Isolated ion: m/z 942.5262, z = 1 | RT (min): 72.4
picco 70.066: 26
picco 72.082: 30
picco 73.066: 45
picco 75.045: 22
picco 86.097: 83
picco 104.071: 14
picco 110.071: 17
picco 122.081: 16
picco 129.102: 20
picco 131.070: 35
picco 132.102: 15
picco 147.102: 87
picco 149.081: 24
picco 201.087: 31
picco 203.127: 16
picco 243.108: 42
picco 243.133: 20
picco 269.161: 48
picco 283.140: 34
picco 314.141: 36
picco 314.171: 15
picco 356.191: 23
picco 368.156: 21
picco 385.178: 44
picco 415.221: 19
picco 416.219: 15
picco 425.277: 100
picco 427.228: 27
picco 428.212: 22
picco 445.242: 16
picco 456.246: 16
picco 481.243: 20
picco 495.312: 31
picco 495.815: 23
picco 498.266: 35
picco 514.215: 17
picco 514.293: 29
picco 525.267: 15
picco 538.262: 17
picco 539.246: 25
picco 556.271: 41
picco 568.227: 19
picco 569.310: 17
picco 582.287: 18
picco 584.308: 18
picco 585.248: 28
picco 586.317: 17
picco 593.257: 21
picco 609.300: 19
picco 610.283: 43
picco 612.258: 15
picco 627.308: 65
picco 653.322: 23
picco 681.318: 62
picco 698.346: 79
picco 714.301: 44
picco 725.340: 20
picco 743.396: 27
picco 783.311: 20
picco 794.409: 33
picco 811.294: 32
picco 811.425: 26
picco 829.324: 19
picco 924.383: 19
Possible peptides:
#1 AEINQAALL (confidence 0.99)
Modified residues: none
Elemental formula: C41H71N11O14
Theoretical neutral mass: 941.5182 Da
Error: +0.8 ppm
Cleavages seen: 7 of 8
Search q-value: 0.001
From protein: Short transient receptor potential channel 4-associated protein (TRPC4AP, Q8TEL6)
Location: 284-292
Observed mass: 941.519 Da
Peak annotations:
picco 70.066: 26 = ?
picco 72.082: 30 = ?
picco 73.066: 45 = ?
picco 75.045: 22 = ?
picco 86.097: 83 = imm(L/I)
picco 104.071: 14 = ?
picco 110.071: 17 = ?
picco 122.081: 16 = ?
picco 129.102: 20 = ?
picco 131.070: 35 = ?
picco 132.102: 15 = y1
picco 147.102: 87 = ?
picco 149.081: 24 = ?
picco 201.087: 31 = b2
picco 203.127: 16 = ?
picco 243.108: 42 = ?
picco 243.133: 20 = ?
picco 269.161: 48 = ?
picco 283.140: 34 = ?
picco 314.141: 36 = ?
picco 314.171: 15 = b3
picco 356.191: 23 = internal-INQ
picco 368.156: 21 = ?
picco 385.178: 44 = ?
picco 415.221: 19 = ?
picco 416.219: 15 = ?
picco 425.277: 100 = ?
picco 427.228: 27 = internal-INQA
picco 428.212: 22 = b4
picco 445.242: 16 = ?
picco 456.246: 16 = ?
picco 481.243: 20 = ?
picco 495.312: 31 = ?
picco 495.815: 23 = ?
picco 498.266: 35 = ?
picco 514.215: 17 = ?
picco 514.293: 29 = ?
picco 525.267: 15 = ?
picco 538.262: 17 = b5-H2O
picco 539.246: 25 = b5-NH3
picco 556.271: 41 = b5
picco 568.227: 19 = ?
picco 569.310: 17 = ?
picco 582.287: 18 = ?
picco 584.308: 18 = ?
picco 585.248: 28 = ?
picco 586.317: 17 = ?
picco 593.257: 21 = ?
picco 609.300: 19 = b6-H2O
picco 610.283: 43 = b6-NH3
picco 612.258: 15 = ?
picco 627.308: 65 = b6
picco 653.322: 23 = ?
picco 681.318: 62 = b7-NH3
picco 698.346: 79 = b7
picco 714.301: 44 = ?
picco 725.340: 20 = ?
picco 743.396: 27 = ?
picco 783.311: 20 = ?
picco 794.409: 33 = b8-NH3
picco 811.294: 32 = ?
picco 811.425: 26 = b8
picco 829.324: 19 = ?
picco 924.383: 19 = ?

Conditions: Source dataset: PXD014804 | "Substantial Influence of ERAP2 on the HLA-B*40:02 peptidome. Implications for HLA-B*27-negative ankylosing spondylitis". organism=Homo sapiens. Sample conditions: strain: HMy2.C1R transfected with HLA-B*40:02; material: B lymphoblastoid cells; extract: HLA class I-bound peptides (W6/32 immunoaffinity, acid elution). No protease was used to prepare these peptides. Data were collected with HCD fragmentation on Q Exactive.